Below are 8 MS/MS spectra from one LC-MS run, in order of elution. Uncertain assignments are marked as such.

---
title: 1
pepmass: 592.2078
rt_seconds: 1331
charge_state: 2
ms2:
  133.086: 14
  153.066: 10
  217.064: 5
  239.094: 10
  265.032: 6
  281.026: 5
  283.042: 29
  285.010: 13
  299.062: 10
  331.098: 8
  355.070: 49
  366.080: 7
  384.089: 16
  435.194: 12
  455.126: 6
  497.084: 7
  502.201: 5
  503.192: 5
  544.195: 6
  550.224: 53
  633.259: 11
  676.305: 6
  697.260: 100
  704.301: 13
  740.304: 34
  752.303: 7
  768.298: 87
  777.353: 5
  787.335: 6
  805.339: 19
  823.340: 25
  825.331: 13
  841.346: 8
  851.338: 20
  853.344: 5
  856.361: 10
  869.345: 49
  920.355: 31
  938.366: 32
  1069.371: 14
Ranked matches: no peptide assigned

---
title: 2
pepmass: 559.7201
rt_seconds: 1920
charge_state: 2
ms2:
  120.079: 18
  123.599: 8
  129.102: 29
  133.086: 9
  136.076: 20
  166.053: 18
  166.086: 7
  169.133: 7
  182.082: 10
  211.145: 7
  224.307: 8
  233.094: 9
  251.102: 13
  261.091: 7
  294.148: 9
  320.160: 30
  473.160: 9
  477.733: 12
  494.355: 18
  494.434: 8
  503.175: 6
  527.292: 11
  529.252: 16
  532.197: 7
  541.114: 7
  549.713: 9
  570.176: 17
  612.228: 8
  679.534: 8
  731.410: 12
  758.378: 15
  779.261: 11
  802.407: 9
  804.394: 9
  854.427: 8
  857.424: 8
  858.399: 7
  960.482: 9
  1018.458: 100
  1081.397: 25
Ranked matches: no peptide assigned

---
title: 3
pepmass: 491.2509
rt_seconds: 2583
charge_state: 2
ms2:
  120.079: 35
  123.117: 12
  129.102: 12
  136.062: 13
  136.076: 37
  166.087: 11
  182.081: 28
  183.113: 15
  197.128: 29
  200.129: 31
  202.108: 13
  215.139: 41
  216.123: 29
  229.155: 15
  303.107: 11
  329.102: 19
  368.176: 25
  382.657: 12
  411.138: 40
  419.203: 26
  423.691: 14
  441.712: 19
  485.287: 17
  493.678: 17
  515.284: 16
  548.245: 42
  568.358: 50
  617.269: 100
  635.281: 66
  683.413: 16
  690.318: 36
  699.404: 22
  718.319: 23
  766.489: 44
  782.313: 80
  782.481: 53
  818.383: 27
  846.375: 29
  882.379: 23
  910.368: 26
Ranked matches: unidentified

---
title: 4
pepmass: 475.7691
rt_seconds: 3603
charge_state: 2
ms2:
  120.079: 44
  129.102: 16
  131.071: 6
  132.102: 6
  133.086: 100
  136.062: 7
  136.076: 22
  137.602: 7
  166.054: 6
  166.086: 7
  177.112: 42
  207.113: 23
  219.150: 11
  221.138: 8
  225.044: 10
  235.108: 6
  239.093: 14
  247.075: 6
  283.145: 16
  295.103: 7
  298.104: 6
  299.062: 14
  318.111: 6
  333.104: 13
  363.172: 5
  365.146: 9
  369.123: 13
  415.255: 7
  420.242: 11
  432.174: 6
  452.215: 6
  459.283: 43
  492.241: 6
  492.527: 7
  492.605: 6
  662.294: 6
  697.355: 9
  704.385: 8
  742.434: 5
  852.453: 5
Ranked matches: unassigned

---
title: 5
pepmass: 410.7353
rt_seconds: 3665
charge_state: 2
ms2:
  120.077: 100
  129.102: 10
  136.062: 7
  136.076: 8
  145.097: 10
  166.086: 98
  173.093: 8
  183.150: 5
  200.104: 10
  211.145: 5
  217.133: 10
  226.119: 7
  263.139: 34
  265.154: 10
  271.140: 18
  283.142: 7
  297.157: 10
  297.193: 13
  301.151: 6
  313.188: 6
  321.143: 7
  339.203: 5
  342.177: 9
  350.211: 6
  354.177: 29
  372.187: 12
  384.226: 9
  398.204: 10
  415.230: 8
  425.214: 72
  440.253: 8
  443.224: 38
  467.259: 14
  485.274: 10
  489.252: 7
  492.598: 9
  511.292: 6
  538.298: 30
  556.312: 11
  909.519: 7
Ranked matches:
1. TAAGAALVF, probability 95%
Marked peaks:
ion	m/z
y_1	166.086
y_2	265.154
b_2	173.093
b_4	301.151
b_5	372.187
b_6	443.224
b_7	556.312
b_3-H2O	226.119
b_4-H2O	283.142
b_5-H2O	354.177
b_6-H2O	425.214
b_7-H2O	538.298
a_2	145.097
a_6	415.230
int. AAG	200.104
int. AAGA	271.140
int. GAAL	313.188

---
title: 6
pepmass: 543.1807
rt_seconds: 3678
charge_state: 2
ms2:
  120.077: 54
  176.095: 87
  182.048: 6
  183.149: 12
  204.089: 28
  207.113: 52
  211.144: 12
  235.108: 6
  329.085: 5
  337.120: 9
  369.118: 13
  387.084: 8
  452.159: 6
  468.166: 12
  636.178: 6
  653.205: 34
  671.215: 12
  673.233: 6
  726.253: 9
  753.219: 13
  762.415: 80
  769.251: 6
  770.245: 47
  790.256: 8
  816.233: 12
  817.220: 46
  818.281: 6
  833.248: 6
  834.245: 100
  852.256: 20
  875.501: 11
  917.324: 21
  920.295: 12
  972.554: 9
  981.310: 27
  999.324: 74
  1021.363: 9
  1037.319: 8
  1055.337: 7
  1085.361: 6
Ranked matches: not identified

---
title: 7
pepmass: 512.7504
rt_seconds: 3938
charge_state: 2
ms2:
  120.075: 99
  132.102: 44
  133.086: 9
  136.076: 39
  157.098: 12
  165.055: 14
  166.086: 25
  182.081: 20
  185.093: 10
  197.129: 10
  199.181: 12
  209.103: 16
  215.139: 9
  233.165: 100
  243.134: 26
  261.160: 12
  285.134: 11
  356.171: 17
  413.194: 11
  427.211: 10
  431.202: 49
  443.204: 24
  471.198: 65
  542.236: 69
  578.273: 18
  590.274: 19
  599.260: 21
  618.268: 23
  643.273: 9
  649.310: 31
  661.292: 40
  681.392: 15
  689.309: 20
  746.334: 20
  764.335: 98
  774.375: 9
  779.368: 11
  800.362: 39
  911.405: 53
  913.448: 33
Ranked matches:
1. LFDAFHAGF, probability 99%
Marked peaks:
ion	m/z
y_1	166.086
y_4	431.202
y_5	578.273
y_6	649.310
y_7	764.335
y_8	911.405
b_2	261.160
y_4-H2O	413.194
a_2	233.165
int. AFH	356.171
int. AFHA	427.211
int. DAFH	471.198

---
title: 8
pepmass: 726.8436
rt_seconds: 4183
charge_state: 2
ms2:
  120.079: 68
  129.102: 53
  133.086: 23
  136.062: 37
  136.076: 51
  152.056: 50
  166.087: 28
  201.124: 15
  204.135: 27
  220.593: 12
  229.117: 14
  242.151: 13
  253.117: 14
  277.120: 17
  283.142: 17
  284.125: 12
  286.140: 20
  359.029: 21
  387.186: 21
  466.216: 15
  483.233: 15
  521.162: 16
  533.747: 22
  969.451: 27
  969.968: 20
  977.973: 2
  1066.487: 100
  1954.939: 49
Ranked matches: unassigned

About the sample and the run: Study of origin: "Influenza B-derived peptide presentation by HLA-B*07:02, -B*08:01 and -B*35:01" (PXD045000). The analysed material came from Homo sapiens. Sample conditions: strain: C1R.B*35:01; material: B-lymphoblastoid cells; genotype: transfected with HLA-B*35:01; treatment: uninfected; extract: HLA class I peptides immunopurified with W6/32 antibody; fraction: pool 3. Enzyme field: none; sample not digested. Acquired on Q Exactive.